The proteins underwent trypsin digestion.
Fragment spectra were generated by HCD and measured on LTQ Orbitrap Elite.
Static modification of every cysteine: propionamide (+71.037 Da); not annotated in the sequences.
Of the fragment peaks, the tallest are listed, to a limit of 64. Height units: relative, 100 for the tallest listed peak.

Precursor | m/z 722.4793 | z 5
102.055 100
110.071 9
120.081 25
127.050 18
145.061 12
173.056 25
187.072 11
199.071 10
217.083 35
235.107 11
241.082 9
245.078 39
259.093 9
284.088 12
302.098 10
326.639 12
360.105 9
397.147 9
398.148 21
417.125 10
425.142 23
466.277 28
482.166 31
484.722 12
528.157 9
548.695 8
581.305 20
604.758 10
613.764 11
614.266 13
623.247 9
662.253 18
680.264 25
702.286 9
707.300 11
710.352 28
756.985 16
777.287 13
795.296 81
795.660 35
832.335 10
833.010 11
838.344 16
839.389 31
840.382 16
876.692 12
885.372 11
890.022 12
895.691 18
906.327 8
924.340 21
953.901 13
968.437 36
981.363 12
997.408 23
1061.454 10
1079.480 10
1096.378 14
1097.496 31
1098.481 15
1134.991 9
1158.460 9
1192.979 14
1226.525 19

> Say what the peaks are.
466.28: y3, 581.31: y4, 710.35: y5, 839.39: y6, 968.44: y7, 484.72: y7²⁺, 1097.50: y8, 1226.53: y9, 613.76: y9²⁺, 885.37: y14²⁺, 953.90: y15²⁺, 997.41: y16²⁺, 1061.45: y17²⁺, 1134.99: y18²⁺, 756.99: y18³⁺, 838.34: y20³⁺, 876.69: y21³⁺, 895.69: y22³⁺, 173.06: b2, 425.14: b4, 482.17: b5, 680.26: b7, 795.30: b8, 398.15: b8²⁺, 924.34: b9, 981.36: b10, 1096.38: b11, 548.70: b11²⁺, 1079.48: y8-H2O, 604.76: y9-H2O²⁺, 662.25: b7-H2O, 777.29: b8-H2O, 906.33: b9-H2O, 145.06: a2, 397.15: a4, 187.07: EG internal, 199.07: TD-H2O internal, 217.08: TD internal, 241.08: EE-H2O internal, 245.08: DE internal, 259.09: EE internal, 284.09: DEG-H2O internal, 302.10: DEG internal, 360.11: DED internal, 417.13: DEGD internal, 102.06: imm E, 110.07: imm H, 120.08: imm F, 614.27: y9²⁺ isotope

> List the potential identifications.
GDDHGPTDEGDEDFQSHQDNGEEEEEEDYRK
ID confidence: confident, 99%
Other candidates: none

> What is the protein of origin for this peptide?
Guanylate-binding family protein (GBPL3, F4KG14), residues 993 to 1023 (other genes whose proteins hold it: 2).

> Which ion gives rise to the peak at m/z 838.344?
The peak at m/z 838.344 is y20³⁺: the last 20 residues (EDFQSHQDNGEEEEEEDYRK), charge 3+.

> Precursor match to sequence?
The deviation from the calculated m/z of 722.4801 is -1.1 ppm.